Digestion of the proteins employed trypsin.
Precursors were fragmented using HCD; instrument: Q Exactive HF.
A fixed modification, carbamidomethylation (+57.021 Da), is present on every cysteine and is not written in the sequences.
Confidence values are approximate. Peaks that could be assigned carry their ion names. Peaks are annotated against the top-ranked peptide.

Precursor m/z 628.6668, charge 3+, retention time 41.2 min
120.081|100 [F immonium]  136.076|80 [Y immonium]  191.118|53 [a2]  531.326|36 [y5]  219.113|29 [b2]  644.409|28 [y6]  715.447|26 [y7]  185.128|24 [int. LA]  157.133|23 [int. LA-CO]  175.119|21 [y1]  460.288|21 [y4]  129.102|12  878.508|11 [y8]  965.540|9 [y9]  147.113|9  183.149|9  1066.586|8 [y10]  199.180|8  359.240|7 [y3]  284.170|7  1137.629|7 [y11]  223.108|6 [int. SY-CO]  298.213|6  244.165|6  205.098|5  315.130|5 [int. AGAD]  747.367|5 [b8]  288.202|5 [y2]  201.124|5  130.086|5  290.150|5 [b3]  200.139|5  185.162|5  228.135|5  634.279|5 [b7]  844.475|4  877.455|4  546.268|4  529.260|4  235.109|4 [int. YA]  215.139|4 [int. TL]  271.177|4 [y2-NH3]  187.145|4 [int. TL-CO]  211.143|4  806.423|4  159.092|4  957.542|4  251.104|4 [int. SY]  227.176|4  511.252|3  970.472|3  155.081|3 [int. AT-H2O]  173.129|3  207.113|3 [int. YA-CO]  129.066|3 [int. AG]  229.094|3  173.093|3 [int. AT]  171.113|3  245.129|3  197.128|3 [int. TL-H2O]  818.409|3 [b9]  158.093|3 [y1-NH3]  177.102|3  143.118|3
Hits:
  AFAGADTLATSYAIATAIR (confidence 0.50)
  AFAGADTLATSYALATAIR (confidence 0.50)
The sequence fits with Ile and with Leu.